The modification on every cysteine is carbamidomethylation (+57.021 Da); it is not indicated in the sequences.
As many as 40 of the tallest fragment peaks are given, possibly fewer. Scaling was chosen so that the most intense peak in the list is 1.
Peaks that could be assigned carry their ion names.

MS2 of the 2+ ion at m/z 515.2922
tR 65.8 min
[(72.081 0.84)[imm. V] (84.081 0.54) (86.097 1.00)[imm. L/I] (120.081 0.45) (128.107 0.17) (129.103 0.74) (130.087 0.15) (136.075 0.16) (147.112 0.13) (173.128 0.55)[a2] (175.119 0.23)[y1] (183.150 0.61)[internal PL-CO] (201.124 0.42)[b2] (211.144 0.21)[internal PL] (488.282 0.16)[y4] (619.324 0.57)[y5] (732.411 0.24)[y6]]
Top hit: VTPLMELAR
Probability correct: 99%
Formula: C45H80N12O13S | Theoretical neutral mass: 1028.5689 Da | Intensity explained: 67% | Bonds covered: 5 of 8 | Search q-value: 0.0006

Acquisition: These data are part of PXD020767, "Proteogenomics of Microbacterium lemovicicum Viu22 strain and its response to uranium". In terms of species, the sample is from Microbacterium sp. LEw-1055. Conditions of this sample: strain: Viu22. The proteins were cleaved with trypsin. The data come from Q Exactive HF.